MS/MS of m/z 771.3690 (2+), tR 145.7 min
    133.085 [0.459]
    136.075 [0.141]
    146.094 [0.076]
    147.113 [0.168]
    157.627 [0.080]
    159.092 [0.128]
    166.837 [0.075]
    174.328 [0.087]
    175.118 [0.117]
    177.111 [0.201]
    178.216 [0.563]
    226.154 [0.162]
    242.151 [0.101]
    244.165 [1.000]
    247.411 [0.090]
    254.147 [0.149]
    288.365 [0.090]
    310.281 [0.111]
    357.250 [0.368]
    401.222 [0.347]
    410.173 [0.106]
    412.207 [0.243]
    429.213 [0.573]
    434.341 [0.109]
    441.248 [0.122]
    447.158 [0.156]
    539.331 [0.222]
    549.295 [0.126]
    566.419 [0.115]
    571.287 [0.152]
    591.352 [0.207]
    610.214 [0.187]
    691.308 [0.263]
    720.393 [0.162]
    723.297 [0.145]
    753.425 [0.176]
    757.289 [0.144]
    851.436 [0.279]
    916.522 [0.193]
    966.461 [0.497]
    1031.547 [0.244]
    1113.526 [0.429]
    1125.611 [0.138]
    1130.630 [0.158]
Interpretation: [Gln->pyro-Glu]-QGLFFDMEAYLPK, 0.99
Precursor error: -2.4 ppm
Matched intensity: 52%
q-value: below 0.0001
Protein's organism: Homo sapiens
Residues the ladder does not order: Q1-F4, A9-Y10
Labelled peaks: 147.113 y_1+ | 244.165 y_2+ | 357.250 y_3+ | 591.352 y_5+ | 720.393 y_6+ | 851.436 y_7+ | 966.461 y_8+ | 1113.526 y_9+ | 429.213 b_4+ | 691.308 b_6+ | 226.154 y_2-H2O+ | 254.147 a_3+ | 401.222 a_4+ | 410.173 FFD internal | 447.158 DMEA internal | 136.075 immonium Y

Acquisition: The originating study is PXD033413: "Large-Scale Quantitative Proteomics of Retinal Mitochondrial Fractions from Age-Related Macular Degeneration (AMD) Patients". The analysed material came from Homo sapiens. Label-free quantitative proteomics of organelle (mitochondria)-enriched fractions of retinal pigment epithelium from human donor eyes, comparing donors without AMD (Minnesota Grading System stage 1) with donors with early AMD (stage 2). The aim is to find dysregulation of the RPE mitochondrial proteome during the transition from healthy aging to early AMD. The sample: material: retinal pigment epithelium, organelle-enriched fraction; clinical group: no AMD (Minnesota Grading System stage 1). Digested with trypsin. Mass spectrometer: Orbitrap Fusion Lumos.